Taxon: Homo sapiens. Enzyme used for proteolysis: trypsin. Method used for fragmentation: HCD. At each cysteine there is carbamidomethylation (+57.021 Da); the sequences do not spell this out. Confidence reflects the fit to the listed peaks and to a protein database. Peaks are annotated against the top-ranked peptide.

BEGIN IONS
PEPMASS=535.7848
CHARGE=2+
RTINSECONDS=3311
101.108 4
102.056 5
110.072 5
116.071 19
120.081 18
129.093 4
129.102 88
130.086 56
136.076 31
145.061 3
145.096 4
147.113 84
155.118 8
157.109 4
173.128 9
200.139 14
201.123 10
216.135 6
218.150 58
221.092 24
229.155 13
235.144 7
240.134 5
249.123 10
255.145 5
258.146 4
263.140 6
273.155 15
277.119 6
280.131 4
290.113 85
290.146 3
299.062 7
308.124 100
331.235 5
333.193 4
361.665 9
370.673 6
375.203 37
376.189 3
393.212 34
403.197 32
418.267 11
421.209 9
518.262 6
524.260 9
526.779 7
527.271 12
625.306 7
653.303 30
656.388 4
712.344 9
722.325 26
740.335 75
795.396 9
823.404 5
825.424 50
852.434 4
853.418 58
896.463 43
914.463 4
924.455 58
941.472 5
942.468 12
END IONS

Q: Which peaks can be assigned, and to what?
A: 147.113 is y1, 218.150 is y2, 331.235 is y3, 418.267 is y4, 914.463 is y8, 524.260 is b4, 653.303 is b5, 740.335 is b6, 370.673 is b6 2+, 853.418 is b7, 924.455 is b8, 129.102 is y1-H2O, 130.086 is y1-NH3, 200.139 is y2-H2O, 201.123 is y2-NH3, 896.463 is y8-H2O, 722.325 is b6-H2O, 361.665 is b6-H2O 2+, 625.306 is a5, 712.344 is a6, 825.424 is a7, 526.779 is precursor-H2O 2+, 527.271 is precursor-NH3 2+, 101.108 is imm. K, 102.056 is imm. E, 120.081 is imm. F, 136.076 is imm. Y

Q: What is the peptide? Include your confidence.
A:
1. RGFYESLAK	99%

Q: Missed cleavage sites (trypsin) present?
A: Total missed: 1 (after R1).

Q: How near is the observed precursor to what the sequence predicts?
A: The deviation from the calculated m/z of 535.7851 is -0.6 ppm.

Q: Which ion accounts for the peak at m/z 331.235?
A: The peak at m/z 331.235 is assigned to y3, which represents the last 3 residues (LAK), charge 1+.

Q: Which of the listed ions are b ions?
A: b4, b5, b6, b7 and b8.